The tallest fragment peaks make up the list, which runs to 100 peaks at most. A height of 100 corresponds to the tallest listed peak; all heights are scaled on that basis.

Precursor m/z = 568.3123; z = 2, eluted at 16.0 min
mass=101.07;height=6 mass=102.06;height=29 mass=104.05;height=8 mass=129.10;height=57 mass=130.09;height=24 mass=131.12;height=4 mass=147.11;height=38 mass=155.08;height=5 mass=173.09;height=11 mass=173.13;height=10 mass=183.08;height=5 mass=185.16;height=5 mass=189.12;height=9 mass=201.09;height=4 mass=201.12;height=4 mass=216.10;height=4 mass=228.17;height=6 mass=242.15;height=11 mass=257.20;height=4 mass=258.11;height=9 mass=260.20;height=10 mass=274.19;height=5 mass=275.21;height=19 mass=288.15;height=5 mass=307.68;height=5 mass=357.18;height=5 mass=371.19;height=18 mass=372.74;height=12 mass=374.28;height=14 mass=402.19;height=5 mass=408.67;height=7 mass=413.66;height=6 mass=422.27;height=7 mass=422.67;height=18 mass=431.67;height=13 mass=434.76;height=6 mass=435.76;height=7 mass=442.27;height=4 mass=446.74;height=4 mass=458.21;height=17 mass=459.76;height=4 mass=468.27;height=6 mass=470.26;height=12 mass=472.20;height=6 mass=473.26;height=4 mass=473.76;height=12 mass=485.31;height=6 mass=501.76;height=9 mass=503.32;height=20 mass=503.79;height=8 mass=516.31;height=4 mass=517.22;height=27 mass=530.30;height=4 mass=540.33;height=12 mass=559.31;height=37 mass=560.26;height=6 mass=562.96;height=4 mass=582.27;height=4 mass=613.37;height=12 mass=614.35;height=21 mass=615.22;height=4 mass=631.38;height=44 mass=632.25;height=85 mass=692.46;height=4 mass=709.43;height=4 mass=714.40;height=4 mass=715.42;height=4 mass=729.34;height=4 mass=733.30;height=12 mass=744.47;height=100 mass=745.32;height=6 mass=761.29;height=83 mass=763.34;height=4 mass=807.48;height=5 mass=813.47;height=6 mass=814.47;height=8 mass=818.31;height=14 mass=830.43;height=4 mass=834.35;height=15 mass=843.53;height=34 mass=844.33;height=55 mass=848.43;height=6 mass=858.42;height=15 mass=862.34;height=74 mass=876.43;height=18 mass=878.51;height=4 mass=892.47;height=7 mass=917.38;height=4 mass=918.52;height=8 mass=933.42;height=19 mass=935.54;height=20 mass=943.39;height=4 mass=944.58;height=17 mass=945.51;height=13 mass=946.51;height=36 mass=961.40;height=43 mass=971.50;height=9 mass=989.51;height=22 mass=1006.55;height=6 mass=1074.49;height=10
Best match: EAGADRYLLK [99%]
Mods: none | Chemical formula: C50H82N14O16 | Calculated mass: 1134.6033 Da | Mass error: +5.9 ppm | Share of listed intensity explained: 25% | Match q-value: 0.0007 | From protein: Iron-only hydrogenase maturation protein HydE (SAMN02745219_01260, A0A1M6ENJ0) | Position in protein: 154-163 | Stretches of unproven order: R6-Y7
Ions assigned: 102.06 = a1; 129.10 = y1-18; 130.09 = y1-17; 147.11 = y1; 173.09 = a2; 183.08 = b2-18; 201.09 = b2; 258.11 = b3; 260.20 = y2; 459.76 = y8-17^2+; 468.27 = y8^2+; 503.79 = y9^2+; 559.31 = prec-18^2+; 582.27 = b6-18; 692.46 = y5; 745.32 = b7-18; 763.34 = b7; 807.48 = y6; 848.43 = a8; 858.42 = b8-18; 876.43 = b8; 878.51 = y7; 918.52 = y8-17; 935.54 = y8; 971.50 = b9-18; 989.51 = b9

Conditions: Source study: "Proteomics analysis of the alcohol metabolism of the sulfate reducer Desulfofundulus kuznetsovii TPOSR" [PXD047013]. The biological source of the sample is Desulfofundulus sp. TPOSR. The sample: strain: TPOSR (DSM 110707); genome: GCF_011393055.1; material: cells; treatment: methanol (20 mM) as electron donor; time: mid-exponential phase. Cleavage enzyme: trypsin. Fragmentation: HCD; instrument: Orbitrap Exploris 480.